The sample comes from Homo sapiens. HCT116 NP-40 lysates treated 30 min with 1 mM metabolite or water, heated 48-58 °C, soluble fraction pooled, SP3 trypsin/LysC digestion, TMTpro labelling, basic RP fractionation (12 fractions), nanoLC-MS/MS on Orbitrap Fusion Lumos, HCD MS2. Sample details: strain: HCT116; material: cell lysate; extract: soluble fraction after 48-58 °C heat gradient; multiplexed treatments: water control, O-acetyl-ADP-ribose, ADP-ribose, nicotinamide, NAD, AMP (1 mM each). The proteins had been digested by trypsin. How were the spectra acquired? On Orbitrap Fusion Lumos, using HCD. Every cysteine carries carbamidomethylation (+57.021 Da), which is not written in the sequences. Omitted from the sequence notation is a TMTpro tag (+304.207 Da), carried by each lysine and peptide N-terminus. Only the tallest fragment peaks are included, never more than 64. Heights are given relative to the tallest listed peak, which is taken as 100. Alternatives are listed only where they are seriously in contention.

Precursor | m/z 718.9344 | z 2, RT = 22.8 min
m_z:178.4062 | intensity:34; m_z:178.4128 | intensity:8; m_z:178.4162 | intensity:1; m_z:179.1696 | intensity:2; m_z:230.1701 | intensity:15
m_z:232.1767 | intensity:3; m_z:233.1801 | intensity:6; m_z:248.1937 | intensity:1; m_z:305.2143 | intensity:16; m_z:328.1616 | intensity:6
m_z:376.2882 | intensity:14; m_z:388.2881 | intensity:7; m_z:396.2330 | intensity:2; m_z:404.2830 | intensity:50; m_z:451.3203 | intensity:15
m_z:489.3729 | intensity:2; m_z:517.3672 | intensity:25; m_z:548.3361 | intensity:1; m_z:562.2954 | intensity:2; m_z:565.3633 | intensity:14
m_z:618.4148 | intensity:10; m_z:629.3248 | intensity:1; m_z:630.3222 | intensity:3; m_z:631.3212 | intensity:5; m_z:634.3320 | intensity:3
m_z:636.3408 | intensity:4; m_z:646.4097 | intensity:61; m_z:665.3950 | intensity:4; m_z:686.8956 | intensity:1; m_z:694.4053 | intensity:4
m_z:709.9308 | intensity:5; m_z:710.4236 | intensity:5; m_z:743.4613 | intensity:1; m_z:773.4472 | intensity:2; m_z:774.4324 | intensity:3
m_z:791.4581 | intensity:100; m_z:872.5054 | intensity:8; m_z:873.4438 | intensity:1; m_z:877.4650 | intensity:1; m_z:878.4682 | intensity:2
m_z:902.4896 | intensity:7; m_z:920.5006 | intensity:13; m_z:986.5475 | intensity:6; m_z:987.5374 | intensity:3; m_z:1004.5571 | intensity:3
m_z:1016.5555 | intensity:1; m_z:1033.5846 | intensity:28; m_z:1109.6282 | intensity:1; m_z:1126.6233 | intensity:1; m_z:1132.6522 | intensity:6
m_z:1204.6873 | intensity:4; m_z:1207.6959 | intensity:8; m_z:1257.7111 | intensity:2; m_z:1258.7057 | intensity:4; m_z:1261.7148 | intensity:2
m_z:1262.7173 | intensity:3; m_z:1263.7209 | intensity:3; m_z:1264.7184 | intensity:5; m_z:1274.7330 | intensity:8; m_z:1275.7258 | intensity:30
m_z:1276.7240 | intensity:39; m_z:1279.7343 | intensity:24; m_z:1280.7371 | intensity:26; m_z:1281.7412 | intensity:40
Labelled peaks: y_1+ 451.32 | y_2+ 565.36 | y_3+ 694.41 | y_4+ 791.46 | y_4++ 396.23 | y_5+ 920.50 | y_6+ 1033.58 | b_1+ 404.28 | b_2+ 517.37 | b_3+ 646.41 | b_4+ 743.46 | b_5+ 872.51 | b_6+ 986.55 | y_2-NH3+ 548.34 | y_4-H2O+ 773.45 | y_4-NH3+ 774.43 | y_5-H2O+ 902.49 | y_6-NH3+ 1016.56 | a_1+ 376.29 | a_2+ 489.37 | a_3+ 618.41 | prec-H2O++ 709.93 | prec-NH3++ 710.42 | intact tag 305.21
Leading candidate: VLEPENK - 0.99
Modifications: only the fixed ones | Intensity explained: 55% | Organism: Homo sapiens | Precursor neutral mass: 1435.854 Da | Residues whose order the peaks leave open: none